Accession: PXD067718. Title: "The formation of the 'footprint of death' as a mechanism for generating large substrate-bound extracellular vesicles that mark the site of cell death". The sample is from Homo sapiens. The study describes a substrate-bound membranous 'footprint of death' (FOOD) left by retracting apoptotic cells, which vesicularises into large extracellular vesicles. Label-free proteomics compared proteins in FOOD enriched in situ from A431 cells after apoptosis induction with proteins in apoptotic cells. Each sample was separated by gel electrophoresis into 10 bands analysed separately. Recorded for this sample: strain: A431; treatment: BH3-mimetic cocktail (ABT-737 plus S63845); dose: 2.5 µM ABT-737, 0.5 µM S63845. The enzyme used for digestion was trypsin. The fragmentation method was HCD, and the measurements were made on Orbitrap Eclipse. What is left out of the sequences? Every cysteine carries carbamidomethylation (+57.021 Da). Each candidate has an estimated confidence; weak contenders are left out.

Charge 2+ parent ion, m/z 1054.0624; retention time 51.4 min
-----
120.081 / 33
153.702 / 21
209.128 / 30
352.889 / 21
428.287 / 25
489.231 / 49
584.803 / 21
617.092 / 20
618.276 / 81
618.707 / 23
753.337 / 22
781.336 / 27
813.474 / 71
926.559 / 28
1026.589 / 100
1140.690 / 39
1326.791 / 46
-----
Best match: [Delta:H(2)C(2)]-ISFDEYWTLIGGITGPIAK, 0.40
Peak annotations:
y4+: 428.287
y9+: 813.474
y10+: 926.559
y12+: 1140.690
y13+: 1326.791
b4+: 489.231
b5+: 618.276
b6+: 781.336
b2-H2O+: 209.128
a6+: 753.337
imm F: 120.081